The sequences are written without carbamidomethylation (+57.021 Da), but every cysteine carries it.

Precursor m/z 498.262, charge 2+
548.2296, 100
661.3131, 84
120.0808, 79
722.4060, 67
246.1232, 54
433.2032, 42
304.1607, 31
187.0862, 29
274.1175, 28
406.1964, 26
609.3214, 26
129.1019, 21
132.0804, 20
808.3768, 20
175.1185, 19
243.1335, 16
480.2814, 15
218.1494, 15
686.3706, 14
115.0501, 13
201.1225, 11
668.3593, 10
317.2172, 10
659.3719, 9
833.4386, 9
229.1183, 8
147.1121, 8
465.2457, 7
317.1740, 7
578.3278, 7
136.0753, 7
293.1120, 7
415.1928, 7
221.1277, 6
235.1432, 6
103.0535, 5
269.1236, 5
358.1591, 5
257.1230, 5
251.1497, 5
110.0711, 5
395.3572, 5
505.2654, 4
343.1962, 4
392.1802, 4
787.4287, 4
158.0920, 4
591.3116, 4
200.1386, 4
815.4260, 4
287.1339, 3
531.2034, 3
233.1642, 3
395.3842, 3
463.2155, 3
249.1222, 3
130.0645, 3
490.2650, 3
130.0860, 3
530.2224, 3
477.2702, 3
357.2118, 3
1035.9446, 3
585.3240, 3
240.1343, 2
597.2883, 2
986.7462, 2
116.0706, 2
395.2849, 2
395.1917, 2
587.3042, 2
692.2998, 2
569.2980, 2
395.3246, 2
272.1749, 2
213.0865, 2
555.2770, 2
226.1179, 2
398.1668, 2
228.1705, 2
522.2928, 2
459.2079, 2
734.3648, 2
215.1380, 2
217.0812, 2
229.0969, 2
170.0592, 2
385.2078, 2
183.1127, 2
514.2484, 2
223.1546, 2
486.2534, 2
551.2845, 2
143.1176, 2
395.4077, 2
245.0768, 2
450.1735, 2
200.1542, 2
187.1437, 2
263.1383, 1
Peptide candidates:
#1 SWIEYVAK - 99%
Modified residues: none
Elemental formula: C48H70N10O13
Bond coverage: 6 of 7
Protein match: Reticulocalbin-3 (A0A3Q0KPD3)
Residues: 95-102
Peak assignments:
y(1)-H2O: 129.1019
y(1)-NH3: 130.0860
immonium Y: 136.0753
y(1): 147.1121
y(2)-H2O: 200.1386
y(2)-NH3: 201.1225
y(2): 218.1494
a(2): 246.1232
b(2): 274.1175
y(3): 317.2172
internal-EYV: 392.1802
internal-IEY: 406.1964
internal-EYVA: 463.2155
y(4): 480.2814
internal-IEYV: 505.2654
y(5)-H2O: 591.3116
y(5): 609.3214
y(6): 722.4060
Probable co-eluting peptide: VKDLETFLDEER, charge 3, m/z 498.59; its peaks: y(1) 175.1185, b(2) 228.1705, y(2) 304.1607, b(3) 343.1962, y(3) 433.2032, y(4) 548.2296, b(5) 585.3240, y(5) 661.3131, b(6) 686.3706, y(6) 808.3768, b(7) 833.4386

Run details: Species sampled: Schistosoma mansoni. The protease here was trypsin. Acquisition was done on Q Exactive HF.